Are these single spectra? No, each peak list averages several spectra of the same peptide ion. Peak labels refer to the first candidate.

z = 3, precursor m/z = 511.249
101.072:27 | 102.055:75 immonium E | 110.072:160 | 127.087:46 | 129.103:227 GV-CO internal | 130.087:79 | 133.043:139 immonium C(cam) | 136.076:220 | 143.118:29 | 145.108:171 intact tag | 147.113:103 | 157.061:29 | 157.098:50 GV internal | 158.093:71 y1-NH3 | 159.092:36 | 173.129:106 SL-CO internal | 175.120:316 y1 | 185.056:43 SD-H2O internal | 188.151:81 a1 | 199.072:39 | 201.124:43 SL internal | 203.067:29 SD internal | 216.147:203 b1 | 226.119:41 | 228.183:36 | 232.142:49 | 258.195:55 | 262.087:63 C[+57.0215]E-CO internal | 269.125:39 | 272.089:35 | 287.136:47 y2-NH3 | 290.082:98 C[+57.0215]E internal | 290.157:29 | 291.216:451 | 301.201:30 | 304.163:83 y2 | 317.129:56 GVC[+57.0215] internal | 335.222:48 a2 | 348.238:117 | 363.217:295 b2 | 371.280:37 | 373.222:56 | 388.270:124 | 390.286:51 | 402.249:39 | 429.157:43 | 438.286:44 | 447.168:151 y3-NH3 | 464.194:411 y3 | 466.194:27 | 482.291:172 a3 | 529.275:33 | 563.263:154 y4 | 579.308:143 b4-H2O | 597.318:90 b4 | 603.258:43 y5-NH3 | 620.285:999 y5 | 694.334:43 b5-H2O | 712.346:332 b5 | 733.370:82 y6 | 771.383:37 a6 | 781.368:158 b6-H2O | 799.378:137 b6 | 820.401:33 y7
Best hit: [+144.1021]-AFFSDSLGVC[+57.0215]ER [99%]
Elemental formula: C64[13C]3H102N17[15N]O21S; Intensity explained: 71%; Source protein: Ornithine aminotransferase (OAT, Q6LFH8); Position in protein: 84-95; Order taken from the database: F3-S4

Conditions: The biological material was derived from Plasmodium falciparum. Fragmentation method: HCD.